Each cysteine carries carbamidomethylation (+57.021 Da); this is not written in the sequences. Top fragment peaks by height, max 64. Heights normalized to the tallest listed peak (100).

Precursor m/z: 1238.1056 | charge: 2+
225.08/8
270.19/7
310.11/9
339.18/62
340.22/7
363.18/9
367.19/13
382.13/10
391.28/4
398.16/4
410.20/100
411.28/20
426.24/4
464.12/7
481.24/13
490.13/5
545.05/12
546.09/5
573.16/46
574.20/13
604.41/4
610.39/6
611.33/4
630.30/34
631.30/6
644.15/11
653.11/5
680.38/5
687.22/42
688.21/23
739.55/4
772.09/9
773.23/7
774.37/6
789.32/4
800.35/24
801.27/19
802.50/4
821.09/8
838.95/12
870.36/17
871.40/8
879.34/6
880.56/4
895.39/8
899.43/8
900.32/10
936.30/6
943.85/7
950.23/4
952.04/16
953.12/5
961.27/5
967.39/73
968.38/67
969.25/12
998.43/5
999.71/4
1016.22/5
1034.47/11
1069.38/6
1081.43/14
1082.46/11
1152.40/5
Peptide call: [Gln->pyro-Glu]-QLNAYGGIVVTASHNPPEYNGYK [very strong]
Formula: C112H163N29O35
Monoisotopic mass: 2474.1866 Da
Identified fragments: b4 (410.20) | y8 (967.39) | b3 (339.18) | b5 (573.16) | b7 (687.22) | b6 (630.30) | b8 (800.35) | b7+i (688.21) | b4+i (411.28) | y7 (870.36) | y18^2 (952.04) | y9 (1081.43) | y3 (367.19) | b5+i (574.20) | y4 (481.24) | y9+i (1082.46) | y5 (644.15) | a4 (382.13) | y2 (310.11) | y16^2 (895.39) | b9 (899.43) | b2 (225.08) | y4-NH3 (464.12) | b6+i (631.30) | b10 (998.43)

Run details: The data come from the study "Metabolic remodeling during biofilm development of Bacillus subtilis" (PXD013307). organism=Bacillus subtilis subsp. subtilis NCIB 3610 = ATCC 6051 = DSM 10. Sample conditions: strain: NCIB 3610; material: pellicle biofilm cells; time: 32 h. Proteins were subjected to digestion with trypsin. The technique used to fragment the peptides was HCD. Fragment m/z values are accurate only to about 0.5.